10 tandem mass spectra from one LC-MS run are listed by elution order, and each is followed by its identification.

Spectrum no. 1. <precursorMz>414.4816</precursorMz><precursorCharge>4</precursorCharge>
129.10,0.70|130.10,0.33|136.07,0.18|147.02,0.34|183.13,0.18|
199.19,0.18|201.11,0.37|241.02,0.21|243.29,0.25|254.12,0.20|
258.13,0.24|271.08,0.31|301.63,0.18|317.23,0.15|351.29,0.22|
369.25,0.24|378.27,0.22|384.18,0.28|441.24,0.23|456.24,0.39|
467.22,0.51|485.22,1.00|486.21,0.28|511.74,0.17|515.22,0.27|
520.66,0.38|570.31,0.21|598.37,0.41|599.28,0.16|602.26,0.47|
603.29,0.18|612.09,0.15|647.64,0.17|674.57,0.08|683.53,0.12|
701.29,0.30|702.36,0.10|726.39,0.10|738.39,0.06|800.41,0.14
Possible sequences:
1. NRITLQEVVSHCKK (0.90)
Peaks accounted for: 129.10 y1-18, 136.07 b2^2+, 147.02 y1, 243.29 b4^2+, 254.12 b2-17, 258.13 y2-17 or y4^2+, 271.08 b2, 301.63 y5^2+, 351.29 y6^2+, 378.27 y3, 384.18 b3, 467.22 b4-18, 485.22 b4, 486.21 b4 iso1, 515.22 y4, 570.31 a5, 598.37 b5, 599.28 b5 iso1, 602.26 y5, 603.29 y5 iso1, 701.29 y6, 702.36 y6 iso1, 726.39 b6, 800.41 y7

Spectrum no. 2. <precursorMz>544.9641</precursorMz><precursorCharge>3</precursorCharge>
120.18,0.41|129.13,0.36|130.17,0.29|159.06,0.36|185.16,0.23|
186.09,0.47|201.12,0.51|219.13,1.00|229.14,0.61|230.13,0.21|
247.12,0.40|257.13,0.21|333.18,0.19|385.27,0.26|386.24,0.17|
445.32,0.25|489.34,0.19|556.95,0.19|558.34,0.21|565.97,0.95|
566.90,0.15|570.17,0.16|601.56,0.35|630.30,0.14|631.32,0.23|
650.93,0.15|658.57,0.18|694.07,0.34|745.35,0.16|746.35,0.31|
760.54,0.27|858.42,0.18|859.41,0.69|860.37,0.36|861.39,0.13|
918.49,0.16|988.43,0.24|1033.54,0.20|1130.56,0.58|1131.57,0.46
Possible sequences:
1. VFANAPDSACVIGLKK (0.90)
Peaks accounted for: 120.18 immonium F, 129.13 y1-18, 219.13 a2, 229.14 b2-18, 247.12 b2, 257.13 y2-18, 445.32 y4, 556.95 y11-18^2+, 558.34 y5, 565.97 y11^2+, 601.56 y12^2+, 658.57 y13^2+, 694.07 y14^2+, 760.54 y7, 918.49 y9, 1033.54 y10, 1130.56 y11, 1131.57 y11 iso1

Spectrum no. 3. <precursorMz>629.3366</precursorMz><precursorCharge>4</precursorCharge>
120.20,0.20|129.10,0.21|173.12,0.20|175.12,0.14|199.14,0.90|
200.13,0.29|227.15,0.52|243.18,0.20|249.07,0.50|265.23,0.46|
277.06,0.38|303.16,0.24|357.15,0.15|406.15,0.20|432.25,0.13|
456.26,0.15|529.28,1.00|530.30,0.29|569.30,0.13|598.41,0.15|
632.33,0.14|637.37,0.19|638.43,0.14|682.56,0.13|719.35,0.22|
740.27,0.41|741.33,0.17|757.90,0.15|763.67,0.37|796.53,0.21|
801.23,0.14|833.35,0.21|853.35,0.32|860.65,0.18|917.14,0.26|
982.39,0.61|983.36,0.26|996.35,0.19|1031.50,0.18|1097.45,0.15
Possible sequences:
1. ILLENVLKPLHFTYNSCPEGAR (0.90)
Peaks accounted for: 120.20 immonium F, 175.12 y1, 199.14 a2, 227.15 b2, 265.23 y5^2+, 303.16 y3, 432.25 y4, 529.28 y5, 530.30 y5 iso1, 632.33 y6, 719.35 y7, 763.67 y20^3+, 796.53 y14^2+, 801.23 y21^3+, 833.35 y8, 860.65 y15^2+, 917.14 y16^2+, 996.35 y9, 1097.45 y10

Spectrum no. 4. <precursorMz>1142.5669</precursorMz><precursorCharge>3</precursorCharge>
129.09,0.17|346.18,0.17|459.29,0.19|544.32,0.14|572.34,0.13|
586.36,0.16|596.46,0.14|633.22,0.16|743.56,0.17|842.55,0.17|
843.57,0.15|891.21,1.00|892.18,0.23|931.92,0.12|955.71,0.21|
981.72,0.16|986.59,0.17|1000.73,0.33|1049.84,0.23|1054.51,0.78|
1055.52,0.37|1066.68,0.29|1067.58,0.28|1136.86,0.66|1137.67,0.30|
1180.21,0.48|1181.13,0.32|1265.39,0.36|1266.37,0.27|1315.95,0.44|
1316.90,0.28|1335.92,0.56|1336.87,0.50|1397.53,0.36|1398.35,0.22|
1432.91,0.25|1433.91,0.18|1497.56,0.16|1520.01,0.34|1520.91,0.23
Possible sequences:
1. ESCLEAYTGIVQGLKGDQENVHPDVMLVQPR (0.90)
Peaks accounted for: 544.32 b5-18, 596.46 y10^2+, 633.22 b6, 743.56 y6, 842.55 y7, 931.92 y25^3+, 955.71 y26^3+, 981.72 y17^2+, 1054.51 y9, 1055.52 y9 iso1, 1066.68 y19^2+, 1136.86 precursor-18^3+, 1180.21 y21^2+, 1265.39 y23^2+, 1315.95 y24^2+, 1397.53 y25^2+, 1432.91 y26^2+, 1497.56 y27^2+

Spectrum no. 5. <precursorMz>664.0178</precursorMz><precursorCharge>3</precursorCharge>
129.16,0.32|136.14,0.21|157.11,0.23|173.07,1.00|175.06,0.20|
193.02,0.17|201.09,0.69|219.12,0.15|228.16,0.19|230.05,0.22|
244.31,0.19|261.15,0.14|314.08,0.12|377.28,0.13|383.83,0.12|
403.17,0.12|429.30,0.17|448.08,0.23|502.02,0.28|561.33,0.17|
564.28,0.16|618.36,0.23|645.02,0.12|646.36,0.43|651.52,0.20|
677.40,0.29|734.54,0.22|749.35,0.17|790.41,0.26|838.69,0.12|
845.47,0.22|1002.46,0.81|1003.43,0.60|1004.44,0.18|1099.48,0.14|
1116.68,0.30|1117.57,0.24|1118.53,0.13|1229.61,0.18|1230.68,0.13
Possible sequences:
1. SLIDNFALNPDILCSAKR (0.90)
Peaks accounted for: 157.11 y1-18, 173.07 a2, 175.06 y1, 201.09 b2, 314.08 b3, 429.30 b4, 502.02 y9^2+, 564.28 y5, 677.40 y6, 790.41 y7, 838.69 y15^2+, 1002.46 y9, 1003.43 y9 iso1, 1099.48 y10-17, 1116.68 y10, 1117.57 y10 iso1, 1229.61 y11, 1230.68 y11 iso1

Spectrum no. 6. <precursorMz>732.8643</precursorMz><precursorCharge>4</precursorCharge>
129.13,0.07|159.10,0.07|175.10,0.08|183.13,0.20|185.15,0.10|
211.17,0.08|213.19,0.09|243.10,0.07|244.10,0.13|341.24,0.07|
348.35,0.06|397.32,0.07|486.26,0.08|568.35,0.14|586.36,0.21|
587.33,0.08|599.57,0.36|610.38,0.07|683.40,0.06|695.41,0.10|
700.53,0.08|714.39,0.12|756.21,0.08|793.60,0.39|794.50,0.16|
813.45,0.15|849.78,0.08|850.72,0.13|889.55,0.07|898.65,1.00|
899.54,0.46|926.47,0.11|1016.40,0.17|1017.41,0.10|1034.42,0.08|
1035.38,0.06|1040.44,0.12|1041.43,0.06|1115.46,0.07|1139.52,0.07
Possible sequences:
1. SGVLEWCTGTVPIGEFLVNNEDGAHKR (0.90)
Peaks accounted for: 159.10 immonium W, 175.10 y1, 244.10 b3, 486.26 b5, 568.35 y5, 599.57 y16^3+, 683.40 y6, 700.53 y12^2+, 793.60 y14^2+, 849.78 y15^2+, 889.55 y16-18^2+, 898.65 y16^2+, 926.47 y8, 1016.40 b10-18, 1017.41 b10-18 iso1, 1034.42 b10, 1040.44 y9, 1041.43 y9 iso1, 1115.46 b11-18, 1139.52 y10

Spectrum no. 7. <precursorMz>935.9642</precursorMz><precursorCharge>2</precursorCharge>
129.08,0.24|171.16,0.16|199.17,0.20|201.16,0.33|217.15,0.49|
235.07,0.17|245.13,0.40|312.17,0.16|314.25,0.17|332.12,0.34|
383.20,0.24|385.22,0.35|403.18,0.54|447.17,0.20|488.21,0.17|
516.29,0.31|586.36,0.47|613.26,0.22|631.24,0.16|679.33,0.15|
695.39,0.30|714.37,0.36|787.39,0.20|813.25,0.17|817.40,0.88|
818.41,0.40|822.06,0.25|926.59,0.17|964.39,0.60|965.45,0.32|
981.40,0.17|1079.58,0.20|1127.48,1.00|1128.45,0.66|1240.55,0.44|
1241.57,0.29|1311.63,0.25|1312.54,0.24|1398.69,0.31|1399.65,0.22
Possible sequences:
1. DIPFSAIYFPCYAHVK (0.90)
Peaks accounted for: 129.08 y1-18, 201.16 a2, 383.20 y3, 613.26 b6-18, 631.24 b6, 817.40 y7, 818.41 y7 iso1, 822.06 y14^2+, 964.39 y8, 965.45 y8 iso1, 1127.48 y9, 1128.45 y9 iso1, 1240.55 y10, 1241.57 y10 iso1, 1311.63 y11, 1312.54 y11 iso1, 1398.69 y12

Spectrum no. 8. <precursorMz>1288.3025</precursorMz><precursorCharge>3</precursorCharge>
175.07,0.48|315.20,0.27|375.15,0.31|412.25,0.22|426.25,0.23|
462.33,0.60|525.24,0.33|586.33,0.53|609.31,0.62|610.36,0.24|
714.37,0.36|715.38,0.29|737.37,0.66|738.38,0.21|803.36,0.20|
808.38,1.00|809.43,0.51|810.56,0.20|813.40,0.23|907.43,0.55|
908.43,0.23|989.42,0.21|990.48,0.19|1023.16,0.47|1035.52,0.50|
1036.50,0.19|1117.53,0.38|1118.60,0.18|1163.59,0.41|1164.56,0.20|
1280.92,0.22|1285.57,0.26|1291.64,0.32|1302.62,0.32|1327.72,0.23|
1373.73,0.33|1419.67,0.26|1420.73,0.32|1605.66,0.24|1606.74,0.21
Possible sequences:
1. QSVNISLSGCQPAPEGYSPTLQWQQQQVAQFSTVR (0.90)
Peaks accounted for: 175.07 y1, 315.20 b3, 375.15 y3, 462.33 y4, 525.24 b5-17, 609.31 y5, 610.36 y5 iso1, 714.37 a7, 737.37 y6, 738.38 y6 iso1, 803.36 y13^2+, 808.38 y7, 809.43 y7 iso1, 907.43 y8, 908.43 y8 iso1, 989.42 b10, 1023.16 y17^2+, 1035.52 y9, 1036.50 y9 iso1, 1117.53 b11, 1118.60 b11 iso1, 1163.59 y10, 1164.56 y10 iso1, 1280.92 y22-18^2+ or y22-17^2+, 1285.57 b13, 1291.64 y11, 1373.73 y24^2+, 1419.67 y12, 1605.66 y13, 1606.74 y13 iso1

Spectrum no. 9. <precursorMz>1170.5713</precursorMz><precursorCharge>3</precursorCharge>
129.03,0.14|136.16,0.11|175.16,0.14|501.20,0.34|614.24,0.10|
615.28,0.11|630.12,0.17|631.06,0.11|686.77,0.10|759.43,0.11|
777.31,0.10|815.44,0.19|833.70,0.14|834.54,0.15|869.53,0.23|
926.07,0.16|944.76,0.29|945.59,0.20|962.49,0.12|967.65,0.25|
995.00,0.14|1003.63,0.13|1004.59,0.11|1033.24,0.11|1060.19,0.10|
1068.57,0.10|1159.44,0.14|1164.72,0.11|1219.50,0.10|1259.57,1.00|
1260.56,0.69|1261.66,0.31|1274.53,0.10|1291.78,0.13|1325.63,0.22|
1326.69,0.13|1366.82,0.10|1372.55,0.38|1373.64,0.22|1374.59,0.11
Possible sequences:
1. ALQNSEHPTLQASACDALSSILPEAFSNLPNDR (0.90)
Peaks accounted for: 175.16 y1, 501.20 y4, 614.24 y5, 615.28 a6, 686.77 y12^2+, 815.44 y7, 833.70 b16^2+, 869.53 b17^2+, 926.07 b18^2+, 962.49 y8, 1164.72 precursor-18^3+, 1219.50 b11, 1259.57 y11, 1260.56 y11 iso1, 1274.53 b25^2+, 1372.55 y12, 1373.64 y12 iso1

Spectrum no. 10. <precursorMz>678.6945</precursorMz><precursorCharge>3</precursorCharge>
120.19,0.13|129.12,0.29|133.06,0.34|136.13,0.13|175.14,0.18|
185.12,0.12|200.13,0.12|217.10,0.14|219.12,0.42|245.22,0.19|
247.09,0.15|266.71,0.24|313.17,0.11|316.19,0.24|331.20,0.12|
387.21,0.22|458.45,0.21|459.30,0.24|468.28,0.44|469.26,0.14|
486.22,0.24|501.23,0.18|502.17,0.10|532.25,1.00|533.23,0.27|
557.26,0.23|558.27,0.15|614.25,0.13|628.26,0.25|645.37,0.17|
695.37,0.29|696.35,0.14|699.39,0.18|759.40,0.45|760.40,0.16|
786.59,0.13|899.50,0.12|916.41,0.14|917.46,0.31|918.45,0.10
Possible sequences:
1. FVPFAAVAAANCINIPLM[+15.9949]R (0.90)
Peaks accounted for: 175.14 y1, 219.12 a2, 247.09 b2, 266.71 y4^2+, 316.19 a3, 532.25 y4, 533.23 y4 iso1, 645.37 y5, 695.37 b14^2+, 759.40 y6, 760.40 y6 iso1

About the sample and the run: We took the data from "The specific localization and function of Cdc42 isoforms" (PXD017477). This sample is of Homo sapiens origin. Experimental condition: strain: HEK; material: cell lysate; extract: GFP-Trap immunoprecipitation, on-bead trypsin/LysC digest; time: 2 days after transfection. Cleaved with trypsin. MS instrument: Orbitrap Fusion | fragmentation: HCD. Low-resolution MS/MS; allow 0.5 m/z on fragment masses.